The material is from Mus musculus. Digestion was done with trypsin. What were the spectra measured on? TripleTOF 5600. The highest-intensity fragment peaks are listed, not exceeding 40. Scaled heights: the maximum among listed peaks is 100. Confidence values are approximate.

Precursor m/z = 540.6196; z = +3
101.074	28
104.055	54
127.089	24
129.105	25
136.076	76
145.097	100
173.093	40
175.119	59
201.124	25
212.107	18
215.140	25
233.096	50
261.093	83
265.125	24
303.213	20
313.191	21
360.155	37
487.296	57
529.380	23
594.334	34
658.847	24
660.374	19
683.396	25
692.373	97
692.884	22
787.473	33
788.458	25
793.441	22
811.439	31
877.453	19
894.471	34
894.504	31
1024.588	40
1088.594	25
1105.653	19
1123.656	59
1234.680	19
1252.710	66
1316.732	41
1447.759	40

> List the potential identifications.
  TAMEVLM(+15.99)QGRPSKR | firm

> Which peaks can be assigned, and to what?
y1 (175.119), y2 (303.213), y4 (487.296), y9 (1088.594), y10(2+) (594.334), y11 (1316.732), y11(2+) (658.847), y12 (1447.759), b2 (173.093), y6-NH3 (683.396), y7-NH3 (811.439), y11-CH4SO (1252.710), a2 (145.097), int MEV (360.155), imm. M (104.055)

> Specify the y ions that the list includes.
y1, y2, y4, y9, y10, y11 and y12.